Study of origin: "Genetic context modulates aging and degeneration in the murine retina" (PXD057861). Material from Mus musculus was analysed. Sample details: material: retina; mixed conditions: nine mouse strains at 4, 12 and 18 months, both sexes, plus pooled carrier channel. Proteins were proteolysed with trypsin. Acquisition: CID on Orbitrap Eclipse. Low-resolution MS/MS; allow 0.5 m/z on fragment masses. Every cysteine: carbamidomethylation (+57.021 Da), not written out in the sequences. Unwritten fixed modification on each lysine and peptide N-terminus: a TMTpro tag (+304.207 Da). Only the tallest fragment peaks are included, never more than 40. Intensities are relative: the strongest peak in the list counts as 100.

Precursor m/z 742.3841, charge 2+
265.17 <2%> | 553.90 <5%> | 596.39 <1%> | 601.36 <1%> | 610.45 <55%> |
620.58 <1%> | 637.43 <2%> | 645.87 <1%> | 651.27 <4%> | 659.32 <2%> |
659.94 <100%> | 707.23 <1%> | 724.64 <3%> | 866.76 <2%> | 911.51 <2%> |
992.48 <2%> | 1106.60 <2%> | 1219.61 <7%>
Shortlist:
1. ESVQDENLVF	good, 90%
PTMs: only the fixed ones; Elemental formula: C59[13C]7H103N13[15N]2O23; Calculated monoisotopic mass: 1482.7527 Da; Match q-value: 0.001; Protein: S-arrestin (Sag, P20443); Residues: 367-376; Protein's organism: Mus musculus; Neutral mass: 1482.754 Da
Fragment annotation: y2 (265.17), b6 (992.48), b7 (1106.60), b8 (1219.61)